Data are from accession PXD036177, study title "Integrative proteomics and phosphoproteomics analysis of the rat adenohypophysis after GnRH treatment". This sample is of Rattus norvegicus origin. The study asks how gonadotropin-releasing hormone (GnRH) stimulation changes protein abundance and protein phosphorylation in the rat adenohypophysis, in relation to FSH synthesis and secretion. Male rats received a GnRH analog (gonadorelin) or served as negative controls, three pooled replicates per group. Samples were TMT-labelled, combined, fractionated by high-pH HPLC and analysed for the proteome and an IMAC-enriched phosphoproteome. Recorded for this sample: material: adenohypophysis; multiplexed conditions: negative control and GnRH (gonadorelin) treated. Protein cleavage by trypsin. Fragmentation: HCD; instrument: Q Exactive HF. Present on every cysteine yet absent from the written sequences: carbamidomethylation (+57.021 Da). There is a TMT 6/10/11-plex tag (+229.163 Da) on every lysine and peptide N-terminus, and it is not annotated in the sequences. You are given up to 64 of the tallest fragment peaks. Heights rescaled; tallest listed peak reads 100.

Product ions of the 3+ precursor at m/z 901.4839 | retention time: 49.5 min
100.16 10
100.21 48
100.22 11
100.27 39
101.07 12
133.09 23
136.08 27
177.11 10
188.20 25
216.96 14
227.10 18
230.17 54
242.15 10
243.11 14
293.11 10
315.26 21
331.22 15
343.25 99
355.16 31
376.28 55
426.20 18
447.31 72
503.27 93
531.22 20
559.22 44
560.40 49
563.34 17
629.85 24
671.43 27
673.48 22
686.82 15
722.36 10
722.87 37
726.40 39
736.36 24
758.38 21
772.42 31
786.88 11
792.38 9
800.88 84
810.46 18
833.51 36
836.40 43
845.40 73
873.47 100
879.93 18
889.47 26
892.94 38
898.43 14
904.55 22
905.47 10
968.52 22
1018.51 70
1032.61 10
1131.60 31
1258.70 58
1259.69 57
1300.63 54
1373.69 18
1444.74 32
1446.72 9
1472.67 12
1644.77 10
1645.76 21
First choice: SVFYYEIQNAPEQACLLAK
Match confidence: high
Elemental formula: C118[13C]8H194N26[15N]2O35S
Protein: 14-3-3 protein eta (Ywhah, P68511)
Protein positions: 180-198
Taxon: Rattus norvegicus
Termini: one end was not made by the enzyme
Residues whose order the peaks leave open: S1-F3, Q8-N9, P11-E12
What each peak is:
ion	m/z
y1	376.28
y2	447.31
y3	560.40
y4	673.48
y5	833.51
y6	904.55
y7	1032.61
y9	1258.70
y9^2+	629.85
b3	563.34
b4	726.40
b5	889.47
b6	1018.51
b7	1131.60
b9	1373.69
b10	1444.74
internal PEQ	355.16
internal APEQ	426.20
immonium Q	101.07
immonium Y	136.08
intact tag	230.17